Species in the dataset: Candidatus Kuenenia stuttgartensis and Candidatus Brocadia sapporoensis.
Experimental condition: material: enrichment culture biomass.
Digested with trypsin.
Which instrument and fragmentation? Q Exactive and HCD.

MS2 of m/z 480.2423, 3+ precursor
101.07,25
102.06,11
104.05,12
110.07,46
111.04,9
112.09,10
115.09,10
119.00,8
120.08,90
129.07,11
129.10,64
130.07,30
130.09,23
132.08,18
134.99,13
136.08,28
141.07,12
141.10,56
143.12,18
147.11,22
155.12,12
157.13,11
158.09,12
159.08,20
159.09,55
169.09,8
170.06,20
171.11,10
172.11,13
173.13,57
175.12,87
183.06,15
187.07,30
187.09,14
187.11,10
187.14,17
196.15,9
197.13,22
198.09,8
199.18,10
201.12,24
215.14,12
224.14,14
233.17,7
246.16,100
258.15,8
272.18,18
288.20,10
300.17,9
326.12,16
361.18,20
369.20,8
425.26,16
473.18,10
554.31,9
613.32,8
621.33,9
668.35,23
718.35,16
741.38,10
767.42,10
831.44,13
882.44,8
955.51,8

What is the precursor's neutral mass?
1437.705 Da, from (m/z − 1.00728) × 3.

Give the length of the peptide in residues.
The peptide is 12 residues long.

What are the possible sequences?
1. LWADADVNEHLR | 98%

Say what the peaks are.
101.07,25 [unassigned]
102.06,11 [immonium E]
104.05,12 [unassigned]
110.07,46 [immonium H]
111.04,9 [unassigned]
112.09,10 [immonium R-NH3]
115.09,10 [unassigned]
119.00,8 [unassigned]
120.08,90 [unassigned]
129.07,11 [unassigned]
129.10,64 [unassigned]
130.07,30 [unassigned]
130.09,23 [unassigned]
132.08,18 [unassigned]
134.99,13 [unassigned]
136.08,28 [unassigned]
141.07,12 [unassigned]
141.10,56 [unassigned]
143.12,18 [unassigned]
147.11,22 [unassigned]
155.12,12 [unassigned]
157.13,11 [unassigned]
158.09,12 [y1-NH3+]
159.08,20 [unassigned]
159.09,55 [immonium W]
169.09,8 [unassigned]
170.06,20 [unassigned]
171.11,10 [unassigned]
172.11,13 [unassigned]
173.13,57 [unassigned]
175.12,87 [y1+]
183.06,15 [unassigned]
187.07,30 [unassigned]
187.09,14 [unassigned]
187.11,10 [unassigned]
187.14,17 [unassigned]
196.15,9 [unassigned]
197.13,22 [unassigned]
198.09,8 [unassigned]
199.18,10 [unassigned]
201.12,24 [unassigned]
215.14,12 [unassigned]
224.14,14 [unassigned]
233.17,7 [unassigned]
246.16,100 [unassigned]
258.15,8 [unassigned]
272.18,18 [a2+]
288.20,10 [y2+]
300.17,9 [b2+]
326.12,16 [unassigned]
361.18,20 [unassigned]
369.20,8 [unassigned]
425.26,16 [y3+]
473.18,10 [unassigned]
554.31,9 [y4+]
613.32,8 [unassigned]
621.33,9 [unassigned]
668.35,23 [y5+]
718.35,16 [unassigned]
741.38,10 [unassigned]
767.42,10 [y6+]
831.44,13 [unassigned]
882.44,8 [unassigned]
955.51,8 [unassigned]
Likely also present: SLGLITIQMLHGR, 3+, precursor 480.28. Ions: 201.12 b2+, 258.15 b3+, 369.20 y3+, 613.32 y5+, 741.38 y6+